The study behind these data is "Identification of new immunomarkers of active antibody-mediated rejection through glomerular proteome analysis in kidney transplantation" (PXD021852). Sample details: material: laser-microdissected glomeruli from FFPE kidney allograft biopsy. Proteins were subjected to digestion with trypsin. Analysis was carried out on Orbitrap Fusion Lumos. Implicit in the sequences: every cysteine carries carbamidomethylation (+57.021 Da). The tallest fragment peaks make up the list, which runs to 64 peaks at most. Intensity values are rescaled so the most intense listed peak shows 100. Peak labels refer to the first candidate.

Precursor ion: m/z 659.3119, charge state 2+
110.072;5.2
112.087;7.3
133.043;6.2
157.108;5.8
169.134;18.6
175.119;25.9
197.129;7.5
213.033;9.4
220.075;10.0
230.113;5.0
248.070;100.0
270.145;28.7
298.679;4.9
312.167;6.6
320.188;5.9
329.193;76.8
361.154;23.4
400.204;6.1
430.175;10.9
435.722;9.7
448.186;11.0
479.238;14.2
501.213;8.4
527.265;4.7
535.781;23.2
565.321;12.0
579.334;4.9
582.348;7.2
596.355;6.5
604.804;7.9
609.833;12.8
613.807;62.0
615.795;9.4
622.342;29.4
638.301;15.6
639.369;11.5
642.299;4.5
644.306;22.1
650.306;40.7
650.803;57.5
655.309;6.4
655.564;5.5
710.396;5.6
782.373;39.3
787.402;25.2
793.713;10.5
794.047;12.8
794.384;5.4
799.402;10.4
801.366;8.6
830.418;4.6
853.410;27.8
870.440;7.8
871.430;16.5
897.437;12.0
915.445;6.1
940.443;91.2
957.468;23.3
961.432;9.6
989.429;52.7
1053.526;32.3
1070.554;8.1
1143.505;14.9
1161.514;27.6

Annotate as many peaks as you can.
175.119 = y1; 329.193 = y3; 582.348 = y5; 639.369 = y6; 320.188 = y6²⁺; 799.402 = y7; 400.204 = y7²⁺; 870.440 = y8; 435.722 = y8²⁺; 957.468 = y9; 479.238 = y9²⁺; 1070.554 = y10; 535.781 = y10²⁺; 615.795 = y11²⁺; 248.070 = b2; 361.154 = b3; 448.186 = b4; 989.429 = b9; 1143.505 = b11; 157.108 = y1-H2O; 312.167 = y3-NH3; 565.321 = y5-NH3; 622.342 = y6-NH3; 782.373 = y7-NH3; 853.410 = y8-NH3; 940.443 = y9-NH3; 1053.526 = y10-NH3; 527.265 = y10-NH3²⁺; 430.175 = b4-H2O; 501.213 = b5-H2O; 220.075 = a2; 961.432 = a9; 650.306 = p-H2O²⁺; 650.803 = p-NH3²⁺; 112.087 = imm R-NH3; 133.043 = imm C(cam)

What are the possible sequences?
#1 SCISACGPRPGR - very strong, 99%

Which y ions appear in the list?
y1, y3, y5, y6, y7, y8, y9, y10 and y11.

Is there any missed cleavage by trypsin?
No, none.